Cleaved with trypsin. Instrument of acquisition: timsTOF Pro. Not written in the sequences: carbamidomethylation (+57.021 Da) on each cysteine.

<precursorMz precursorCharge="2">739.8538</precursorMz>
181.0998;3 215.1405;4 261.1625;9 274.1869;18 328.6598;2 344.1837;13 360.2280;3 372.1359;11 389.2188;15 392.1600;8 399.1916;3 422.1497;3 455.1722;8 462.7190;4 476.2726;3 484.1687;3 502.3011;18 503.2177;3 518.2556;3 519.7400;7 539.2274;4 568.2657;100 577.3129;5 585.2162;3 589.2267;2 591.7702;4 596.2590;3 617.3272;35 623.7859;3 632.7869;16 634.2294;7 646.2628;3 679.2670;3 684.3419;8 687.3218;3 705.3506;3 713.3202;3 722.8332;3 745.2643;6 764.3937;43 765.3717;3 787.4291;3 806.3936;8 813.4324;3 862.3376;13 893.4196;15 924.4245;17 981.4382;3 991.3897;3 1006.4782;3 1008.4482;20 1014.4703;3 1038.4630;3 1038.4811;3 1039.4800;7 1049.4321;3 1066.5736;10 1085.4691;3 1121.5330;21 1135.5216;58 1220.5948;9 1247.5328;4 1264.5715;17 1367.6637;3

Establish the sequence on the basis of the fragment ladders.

Precursor: m/z 739.8538; charge: 2+; neutral mass: 1477.693 Da.

y ladder (C-terminus first), start = water + proton (19.018):
y2 274.1869: +255.1691 = perhaps R + V (order unknown)
y3 389.2188: +115.0319 = D
y4 502.3011: +113.0823 = L/I
y5 617.3272: +115.0261 = D
y6 764.3937: +147.0665 = F
y7 924.4245: +160.0308 = C(+57.02)
y8 1038.4630: +114.0385 = N
y9 1135.5216: +97.0586 = P
y10 1264.5715: +129.0499 = E
Subtracting the last y ion from MH+: 214.13 = perhaps L/I + T (order unknown)

Reading the b ions from the N-terminus, with a proton (1.007) as the start:
b2 215.1405: +214.1332 = perhaps L/I + T (order unknown)
b3 344.1837: +129.0432 = E

From these steps alone: <214.1332>EPNCFDLD<255.1691>. L is written for L/I.

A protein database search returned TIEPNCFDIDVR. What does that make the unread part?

The gap of 214.1332 is TI, calculated 214.132.
The gap of 255.1691 is VR, calculated 255.170.
Peptide mass: 1477.687 Da (calculated).

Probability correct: 99%
Peaks accounted for:
274.19  y(2)
389.22  y(3)
502.30  y(4)
617.33  y(5)
764.39  y(6)
924.42  y(7)
462.72  y(7)++
1038.46  y(8)
519.74  y(8)++
1135.52  y(9)
568.27  y(9)++
1264.57  y(10)
632.79  y(10)++
215.14  b(2)
344.18  b(3)
1247.53  y(10)-NH3
623.79  y(10)-H2O++
372.14  PNC internal
422.15  NCF internal
634.23  PNCFD internal